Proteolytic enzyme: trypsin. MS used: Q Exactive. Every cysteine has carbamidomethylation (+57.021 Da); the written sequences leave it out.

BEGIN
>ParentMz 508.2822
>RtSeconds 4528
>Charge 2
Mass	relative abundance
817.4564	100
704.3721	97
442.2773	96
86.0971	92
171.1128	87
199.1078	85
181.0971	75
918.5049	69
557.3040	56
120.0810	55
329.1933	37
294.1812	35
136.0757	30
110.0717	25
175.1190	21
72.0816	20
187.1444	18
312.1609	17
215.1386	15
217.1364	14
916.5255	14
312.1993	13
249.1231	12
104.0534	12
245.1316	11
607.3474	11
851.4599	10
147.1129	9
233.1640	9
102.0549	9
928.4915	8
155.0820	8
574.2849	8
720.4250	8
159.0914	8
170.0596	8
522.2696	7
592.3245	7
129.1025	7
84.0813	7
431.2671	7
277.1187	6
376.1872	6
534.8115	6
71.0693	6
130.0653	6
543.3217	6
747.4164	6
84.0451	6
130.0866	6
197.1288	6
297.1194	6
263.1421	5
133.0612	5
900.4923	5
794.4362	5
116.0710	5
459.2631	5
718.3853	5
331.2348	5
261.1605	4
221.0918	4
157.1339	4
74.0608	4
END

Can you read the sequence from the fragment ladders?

For the precursor at m/z 508.2822 in charge state 2+, the neutral mass is 1014.550 Da.

y ladder (C-terminus first), start = water + proton (19.018):
y1 175.1190: +156.1012 = R
y3 329.1933: +154.0743 = a gap that may be G + P (this step gives no order)
y4 442.2773: +113.0840 = L/I
y5 557.3040: +115.0267 = D
y6 704.3721: +147.0681 = F
y7 817.4564: +113.0843 = L/I
y8 918.5049: +101.0485 = T
Remainder from the last y ion to MH+: 97.05 = P

Stepping through the b ions from the N-terminus, beginning from a proton (1.007):
b2 199.1078: +198.1005 = a gap that may be P + T (this step gives no order)
b4 459.2631: +260.1553 = a gap that may be F + L/I (this step gives no order)
b5 574.2849: +115.0218 = D

The steps fix PTLFDL[154.0743 Da]R, where a mass stands for residues that they leave open. Any L could be I.

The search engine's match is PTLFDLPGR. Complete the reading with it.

154.0743 = PG (calculated 154.074)
Calculated mass 1014.550 Da; observed 1014.550 Da.

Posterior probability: 99%
Assignments:
* 175.1190 = y1
* 329.1933 = y3
* 442.2773 = y4
* 557.3040 = y5
* 704.3721 = y6
* 817.4564 = y7
* 918.5049 = y8
* 199.1078 = b2
* 459.2631 = b4
* 574.2849 = b5
* 900.4923 = y8-H2O
* 181.0971 = b2-H2O
* 294.1812 = b3-H2O
* 171.1128 = a2
* 431.2671 = a4
* 155.0820 = int PG
* 187.1444 = int TL-CO
* 197.1288 = int TL-H2O
* 215.1386 = int TL
* 233.1640 = int LF-CO
* 261.1605 = int LF
* 376.1872 = int LFD
* 74.0608 = Imm-T
* 86.0971 = Imm-L/I
* 120.0810 = Imm-F